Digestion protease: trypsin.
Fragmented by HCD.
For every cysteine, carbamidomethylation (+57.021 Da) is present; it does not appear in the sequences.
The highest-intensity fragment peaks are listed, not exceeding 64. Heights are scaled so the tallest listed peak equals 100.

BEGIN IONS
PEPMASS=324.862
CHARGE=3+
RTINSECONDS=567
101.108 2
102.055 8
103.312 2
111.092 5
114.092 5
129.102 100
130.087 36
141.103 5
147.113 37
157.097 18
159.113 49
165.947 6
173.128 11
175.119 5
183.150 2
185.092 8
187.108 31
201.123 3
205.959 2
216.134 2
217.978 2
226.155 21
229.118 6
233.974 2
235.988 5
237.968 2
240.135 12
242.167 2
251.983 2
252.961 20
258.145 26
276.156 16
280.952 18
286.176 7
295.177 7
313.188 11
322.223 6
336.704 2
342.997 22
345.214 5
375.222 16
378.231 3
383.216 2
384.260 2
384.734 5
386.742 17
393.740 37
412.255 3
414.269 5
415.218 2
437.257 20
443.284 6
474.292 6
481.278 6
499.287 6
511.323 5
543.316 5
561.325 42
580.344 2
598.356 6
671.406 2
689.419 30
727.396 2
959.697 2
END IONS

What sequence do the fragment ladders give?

Taking the precursor at m/z 324.862 with its charge of 3+, we get a neutral mass of 971.564 Da.

y series, C-terminal residue first, counted from water plus a proton (19.018):
y1 147.113: +128.095 = K
y2 276.156: +129.043 = E
y3 375.222: +99.066 = V
y4 474.292: +99.070 = V
y5 561.325: +87.033 = S
y6 689.419: +128.094 = K
Delta (MH+ - last y): 283.15 = residues left unassigned

For the b series, read from the N-terminus and start from a proton (1.007):
b2 187.108: +186.101 = a gap that fits S + V (order open)
b4 412.255: +225.147 = a gap that fits K + P (order open)
b5 499.287: +87.032 = S
b6 598.356: +99.069 = V
Subtract the last b ion from the whole peptide (MH+, less water): 356.20 = residues left unassigned

Between the cleavages of b 187.108 and y 689.419, by the precursor mass: 97.05 = P

Together the steps give <186.101>PKSVVEK, with each open stretch written as its mass.

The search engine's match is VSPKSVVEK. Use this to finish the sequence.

Gap 186.101 -> VS (186.100)
The whole peptide comes to 971.565 Da, against 971.564 measured.

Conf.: near certain
Explained peaks: immonium K at 101.108, immonium E at 102.055, y1-H2O at 129.102, y1-NH3 at 130.087, y1 at 147.113, int(SP-CO) at 157.097, a2 at 159.113, int(SP) at 185.092, b2 at 187.108, int(VE-CO) at 201.123, int(KS) at 216.134, int(PK) at 226.155, int(VE) at 229.118, y2-H2O at 258.145, y2 at 276.156, int(SVV) at 286.176, int(SPK-H2O) at 295.177, int(SPK) at 313.188, y6-NH3++ at 336.704, y6++ at 345.214, y3 at 375.222, a4 at 384.260, y7-H2O++ at 384.734, y7++ at 393.740, b4 at 412.255, int(KSVV) at 414.269, int(SVVE) at 415.218, y8++ at 437.257, y4 at 474.292, b5-H2O at 481.278, b5 at 499.287, int(PKSVV) at 511.323, y5-H2O at 543.316, y5 at 561.325, b6-H2O at 580.344, b6 at 598.356, y6-H2O at 671.406, y6 at 689.419